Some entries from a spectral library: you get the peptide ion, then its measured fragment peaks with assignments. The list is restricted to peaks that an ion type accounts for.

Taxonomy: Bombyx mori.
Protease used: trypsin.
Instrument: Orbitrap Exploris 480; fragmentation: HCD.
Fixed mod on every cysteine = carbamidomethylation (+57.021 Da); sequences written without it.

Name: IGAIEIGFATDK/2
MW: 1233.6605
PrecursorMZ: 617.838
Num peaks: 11
129.10 87 y1-H2O+
130.09 51 y1-NH3+
147.11 100 y1+
171.11 98 b2+
242.15 100 b3+
371.19 31 internal GAIE
434.23 30 y4+
638.32 75 y6+
751.40 54 y7+
880.44 60 y8+
1121.58 42 y11+
ID confidence: 0.99

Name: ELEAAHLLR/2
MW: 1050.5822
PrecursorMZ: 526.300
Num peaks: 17
110.07 36 immonium H
158.09 10 y1-NH3+
175.12 67 y1+
215.14 77 a2+
225.12 22 b2-H2O+
243.13 24 b2+
269.68 18 y4++
288.20 100 y2+
340.72 9 y6++
354.17 18 b3-H2O+
396.23 16 y7-H2O++
401.29 21 y3+
538.35 36 y4+
609.39 35 y5+
680.42 51 y6+
791.46 8 y7-H2O+
809.47 65 y7+
ID confidence: 0.99